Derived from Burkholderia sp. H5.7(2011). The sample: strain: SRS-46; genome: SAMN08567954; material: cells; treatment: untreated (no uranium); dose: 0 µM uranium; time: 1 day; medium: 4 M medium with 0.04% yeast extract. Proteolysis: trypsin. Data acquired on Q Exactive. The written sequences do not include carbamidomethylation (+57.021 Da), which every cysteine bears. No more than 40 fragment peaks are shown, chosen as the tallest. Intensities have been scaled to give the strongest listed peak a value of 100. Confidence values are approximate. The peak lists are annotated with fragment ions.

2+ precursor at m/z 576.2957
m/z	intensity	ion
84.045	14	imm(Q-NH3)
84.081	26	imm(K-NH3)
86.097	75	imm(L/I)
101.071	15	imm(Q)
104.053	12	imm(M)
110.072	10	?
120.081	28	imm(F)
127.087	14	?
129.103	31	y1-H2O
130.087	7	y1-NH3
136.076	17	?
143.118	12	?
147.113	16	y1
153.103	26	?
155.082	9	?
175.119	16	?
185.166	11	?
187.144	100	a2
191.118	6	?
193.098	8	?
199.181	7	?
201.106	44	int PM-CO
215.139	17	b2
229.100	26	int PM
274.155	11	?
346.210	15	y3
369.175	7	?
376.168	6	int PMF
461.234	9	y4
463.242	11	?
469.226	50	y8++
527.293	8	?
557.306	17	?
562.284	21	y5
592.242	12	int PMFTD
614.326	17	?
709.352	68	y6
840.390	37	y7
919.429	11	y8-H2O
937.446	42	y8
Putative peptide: TLPMFTDAQK [secure, 99%]
Calculated mass: 1150.5692 Da
Mass error: +6.6 ppm
Precursor neutral mass: 1150.577 Da